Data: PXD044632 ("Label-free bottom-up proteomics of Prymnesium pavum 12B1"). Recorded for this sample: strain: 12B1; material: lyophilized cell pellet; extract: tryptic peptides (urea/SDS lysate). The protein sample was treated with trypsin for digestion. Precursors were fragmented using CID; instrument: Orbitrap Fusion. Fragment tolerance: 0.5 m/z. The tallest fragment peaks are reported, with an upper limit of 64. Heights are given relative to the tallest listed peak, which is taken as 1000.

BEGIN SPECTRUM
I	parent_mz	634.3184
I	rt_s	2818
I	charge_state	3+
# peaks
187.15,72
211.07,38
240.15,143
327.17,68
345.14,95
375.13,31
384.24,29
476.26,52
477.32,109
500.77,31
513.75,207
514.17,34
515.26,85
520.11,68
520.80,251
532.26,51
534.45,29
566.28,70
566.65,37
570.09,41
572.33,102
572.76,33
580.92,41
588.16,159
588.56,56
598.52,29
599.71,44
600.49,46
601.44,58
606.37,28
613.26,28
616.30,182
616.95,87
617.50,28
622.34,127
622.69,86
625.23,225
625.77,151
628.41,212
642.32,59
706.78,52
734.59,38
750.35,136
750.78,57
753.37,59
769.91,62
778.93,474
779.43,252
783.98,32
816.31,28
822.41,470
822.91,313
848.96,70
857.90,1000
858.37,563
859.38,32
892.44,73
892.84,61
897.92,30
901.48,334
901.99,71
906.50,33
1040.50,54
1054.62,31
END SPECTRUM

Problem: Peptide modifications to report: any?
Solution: No, none to report.

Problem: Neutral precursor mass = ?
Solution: 1899.933 Da, i.e. (m/z − 1.00728) × 3.

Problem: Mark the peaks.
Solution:
600.49  y5+
750.35  y14++
778.93  y15++
822.41  y16++
857.90  y17++
572.33  y17+++
187.15  b2+
345.14  b4+
240.15  b3-H2O+
327.17  b4-H2O+
384.24  b5-H2O+
901.48  y18++ or b10+
628.41  p-H2O+++

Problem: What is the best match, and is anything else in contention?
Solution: VSASGSEPADLASEPEVKK (confidence 99%)

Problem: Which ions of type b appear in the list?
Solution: b2 and b4.

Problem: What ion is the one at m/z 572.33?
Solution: Assignment for m/z 572.33: y17+++, i.e. the last 17 residues (ASGSEPADLASEPEVKK), charge 3+.

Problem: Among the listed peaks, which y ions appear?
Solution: y5, y14, y15, y16 and y17.